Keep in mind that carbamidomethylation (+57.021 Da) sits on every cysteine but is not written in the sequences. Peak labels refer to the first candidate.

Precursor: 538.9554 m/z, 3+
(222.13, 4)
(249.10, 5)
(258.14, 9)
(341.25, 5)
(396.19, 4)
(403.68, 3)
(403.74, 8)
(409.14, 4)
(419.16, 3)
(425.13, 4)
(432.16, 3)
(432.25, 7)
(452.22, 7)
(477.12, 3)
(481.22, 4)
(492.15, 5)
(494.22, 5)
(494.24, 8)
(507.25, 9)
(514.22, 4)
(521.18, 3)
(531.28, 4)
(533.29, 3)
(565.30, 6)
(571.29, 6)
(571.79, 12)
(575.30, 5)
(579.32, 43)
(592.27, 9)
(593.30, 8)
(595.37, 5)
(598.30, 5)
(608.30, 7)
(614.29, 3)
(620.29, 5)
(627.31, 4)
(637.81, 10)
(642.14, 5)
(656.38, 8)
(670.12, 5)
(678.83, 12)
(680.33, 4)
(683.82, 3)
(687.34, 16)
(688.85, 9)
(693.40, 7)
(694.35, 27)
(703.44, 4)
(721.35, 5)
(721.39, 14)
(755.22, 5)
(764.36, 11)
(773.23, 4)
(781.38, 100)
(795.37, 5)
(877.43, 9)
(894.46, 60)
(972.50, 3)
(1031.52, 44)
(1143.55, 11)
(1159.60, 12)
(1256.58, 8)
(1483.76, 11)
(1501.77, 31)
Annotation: y3 432.25 | y4 579.32 | y5 694.35 | y6 781.38 | y7 894.46 | y8 1031.52 | y10^2 637.81 | y11^2 687.34 | y12 1501.77 | b3 341.25 | b6 721.39 | y6-NH3 764.36 | y7-NH3 877.43 | y9-H2O^2 571.29 | y10-H2O 1256.58 | y11-NH3^2 678.83 | y12-H2O 1483.76 | a6 693.40 | internal KE 258.14 | internal DQHL 494.24
Best hit: LKVDQHLSDFKER, 99%
Mods: none; Chemical formula: C71H115N21O22; Calculated mass: 1613.8526 Da; Mass error: -5.1 ppm; Bonds covered: 9 of 12; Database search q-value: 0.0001; Order taken from the database: D4-Q5, K11-R13

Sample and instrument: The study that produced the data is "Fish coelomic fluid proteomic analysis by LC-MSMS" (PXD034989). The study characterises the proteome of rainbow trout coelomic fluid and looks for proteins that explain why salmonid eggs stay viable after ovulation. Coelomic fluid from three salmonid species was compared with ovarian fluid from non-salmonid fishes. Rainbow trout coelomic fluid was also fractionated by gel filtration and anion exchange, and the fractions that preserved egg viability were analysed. The proteins had been digested by trypsin. Instrument | timsTOF Pro.